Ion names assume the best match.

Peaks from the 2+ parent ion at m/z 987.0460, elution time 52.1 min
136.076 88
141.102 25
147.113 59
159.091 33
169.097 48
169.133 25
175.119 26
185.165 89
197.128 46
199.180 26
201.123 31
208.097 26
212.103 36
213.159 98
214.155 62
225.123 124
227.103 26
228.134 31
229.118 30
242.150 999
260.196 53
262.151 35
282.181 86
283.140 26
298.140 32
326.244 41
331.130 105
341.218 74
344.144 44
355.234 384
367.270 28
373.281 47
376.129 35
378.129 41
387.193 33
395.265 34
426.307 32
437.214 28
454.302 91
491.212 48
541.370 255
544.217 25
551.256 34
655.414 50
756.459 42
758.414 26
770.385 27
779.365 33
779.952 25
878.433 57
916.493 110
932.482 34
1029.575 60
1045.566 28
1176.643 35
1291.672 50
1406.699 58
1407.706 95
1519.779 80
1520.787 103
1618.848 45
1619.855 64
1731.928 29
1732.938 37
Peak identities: y1 +K at 147.113, y2 +L at 260.196, y3 +L at 373.281, y5 +PA at 541.370, y6 +N at 655.414, y7 +T at 756.459, y8 +C(+57.02) at 916.493, y9 +I at 1029.575, y10 +F at 1176.643, y11 +D at 1291.672, y12 +D at 1406.699, y13 +L at 1519.779, y14 +V at 1618.848, y15 +I at 1731.928, b2 +IQ at 242.150, b3 +I at 355.234, b4 +V at 454.302, y4-H2O at 426.307, b2-NH3 at 225.123, a2 at 214.155, internal PA-CO at 141.102, internal PA at 169.097, internal IV-CO at 185.165, internal LD-CO at 201.123, internal NP at 212.103, internal IV at 213.159, internal LD at 229.118, internal PAL at 282.181, internal NPA at 283.140, internal IVL at 326.244, internal QIV at 341.218, internal LDD at 344.144, internal C(+57.02)TN at 376.129, internal DDF at 378.129, internal PALL at 395.265, internal LDDF at 491.212, y12 M+1 at 1407.706, y13 M+1 at 1520.787, y14 M+1 at 1619.855, y15 M+1 at 1732.938
Matches:
1. IQIVLDDFIC(+57.02)TNPALLK: secure, 99%
Mods: carbamidomethylation on C10
Elemental formula: C90H149N21O26S
Mass error: +3.6 ppm
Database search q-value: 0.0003
Observed mass: 1972.077 Da
Residues the ladder does not order: I1-Q2, P13-A14

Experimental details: Digestion protease: trypsin. These are HCD spectra acquired on Q Exactive.